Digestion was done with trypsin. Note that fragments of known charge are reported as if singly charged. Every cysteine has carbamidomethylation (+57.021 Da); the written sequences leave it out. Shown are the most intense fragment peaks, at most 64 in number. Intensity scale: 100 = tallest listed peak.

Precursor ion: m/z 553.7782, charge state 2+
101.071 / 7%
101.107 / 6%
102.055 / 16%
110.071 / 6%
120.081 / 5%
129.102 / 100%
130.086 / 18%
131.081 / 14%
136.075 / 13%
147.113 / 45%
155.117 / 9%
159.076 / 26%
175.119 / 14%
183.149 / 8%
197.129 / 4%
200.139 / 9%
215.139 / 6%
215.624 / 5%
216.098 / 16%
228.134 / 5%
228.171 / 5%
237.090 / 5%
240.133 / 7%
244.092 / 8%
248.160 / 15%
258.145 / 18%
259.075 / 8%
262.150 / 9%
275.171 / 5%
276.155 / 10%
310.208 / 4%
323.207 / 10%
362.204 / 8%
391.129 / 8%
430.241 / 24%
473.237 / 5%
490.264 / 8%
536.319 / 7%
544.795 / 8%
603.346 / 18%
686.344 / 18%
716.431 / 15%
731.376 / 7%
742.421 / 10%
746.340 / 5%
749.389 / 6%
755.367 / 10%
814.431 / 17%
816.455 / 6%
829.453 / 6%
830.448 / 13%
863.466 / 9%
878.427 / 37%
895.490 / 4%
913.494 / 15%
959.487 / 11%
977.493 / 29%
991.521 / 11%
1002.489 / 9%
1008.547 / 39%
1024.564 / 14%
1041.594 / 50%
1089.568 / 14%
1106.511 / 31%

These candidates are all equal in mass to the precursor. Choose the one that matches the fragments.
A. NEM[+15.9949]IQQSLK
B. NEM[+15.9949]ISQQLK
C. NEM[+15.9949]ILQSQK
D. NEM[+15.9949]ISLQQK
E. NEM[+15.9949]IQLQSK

C, sequence NEM[+15.9949]ILQSQK. b and y ions that find a matching peak: 6 for A, 6 for B, 9 for C, 7 for D and 7 for E.

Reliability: almost certain, 99%
What each peak is:
129.102: y1-H2O
147.113: y1
258.145: y2-NH3
130.086: y1-NH3
603.346: y5
102.055: E immonium
216.098: a2
716.431: y6
863.466: y7
391.129: b3
490.264: y4
362.204: y3
244.092: b2
101.071: Q immonium
101.107: K immonium
473.237: y4-NH3
275.171: y2